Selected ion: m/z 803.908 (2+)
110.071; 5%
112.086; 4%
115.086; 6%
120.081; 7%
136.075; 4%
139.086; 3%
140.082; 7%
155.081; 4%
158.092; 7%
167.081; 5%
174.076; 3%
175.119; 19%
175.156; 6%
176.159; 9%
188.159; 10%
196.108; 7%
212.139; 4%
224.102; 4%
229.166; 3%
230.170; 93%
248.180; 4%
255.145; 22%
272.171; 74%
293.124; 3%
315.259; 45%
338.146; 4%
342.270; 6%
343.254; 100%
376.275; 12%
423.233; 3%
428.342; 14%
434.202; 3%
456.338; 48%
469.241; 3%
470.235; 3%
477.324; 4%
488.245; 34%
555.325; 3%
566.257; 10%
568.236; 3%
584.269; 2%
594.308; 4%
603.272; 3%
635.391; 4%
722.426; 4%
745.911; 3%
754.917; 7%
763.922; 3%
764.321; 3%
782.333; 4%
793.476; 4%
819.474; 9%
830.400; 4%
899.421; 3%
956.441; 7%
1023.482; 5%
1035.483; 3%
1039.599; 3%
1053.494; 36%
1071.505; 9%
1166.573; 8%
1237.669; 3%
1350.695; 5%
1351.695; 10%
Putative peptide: [+229.1629]-LIPGS[+79.9663]NLDSEPR
Estimated probability: 99%
Lower-ranked matches: -
Matched intensity: 72%
Bonds covered: 7 of 11
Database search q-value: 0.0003
Species: Homo sapiens
Residues the ladder does not order: P3-S5, N6-L7, S9-E10
Peaks accounted for:
110.071; 5% ?
112.086; 4% immonium R-NH3
115.086; 6% ?
120.081; 7% ?
136.075; 4% ?
139.086; 3% ?
140.082; 7% ?
155.081; 4% int PG
158.092; 7% y1-NH3
167.081; 5% ?
174.076; 3% ?
175.119; 19% y1
175.156; 6% ?
176.159; 9% ?
188.159; 10% ?
196.108; 7% ?
212.139; 4% ?
224.102; 4% ?
229.166; 3% ?
230.170; 93% cleaved tag
248.180; 4% ?
255.145; 22% y2-NH3
272.171; 74% y2
293.124; 3% ?
315.259; 45% a1
338.146; 4% ?
342.270; 6% ?
343.254; 100% b1
376.275; 12% ?
423.233; 3% ?
428.342; 14% a2
434.202; 3% ?
456.338; 48% b2
469.241; 3% ?
470.235; 3% y4-H2O
477.324; 4% ?
488.245; 34% y4
555.325; 3% ?
566.257; 10% ?
568.236; 3% ?
584.269; 2% ?
594.308; 4% ?
603.272; 3% y5
635.391; 4% ?
722.426; 4% ?
745.911; 3% ?
754.917; 7% precursor-H3PO4 2+
763.922; 3% ?
764.321; 3% ?
782.333; 4% ?
793.476; 4% b6-H3PO4
819.474; 9% ?
830.400; 4% y7
899.421; 3% y8-H3PO4
956.441; 7% y9-H3PO4
1023.482; 5% ?
1035.483; 3% ?
1039.599; 3% ?
1053.494; 36% y10-H3PO4
1071.505; 9% ?
1166.573; 8% y11-H3PO4
1237.669; 3% b10-H3PO4
1350.695; 5% ?
1351.695; 10% ?

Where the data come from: The sample under study is from Homo sapiens. The sample: strain: KKU-100; material: biliary tract cancer cells; extract: IMAC phosphopeptide enrichment. Digestion was done with trypsin. Mass spectrometer used: Q Exactive.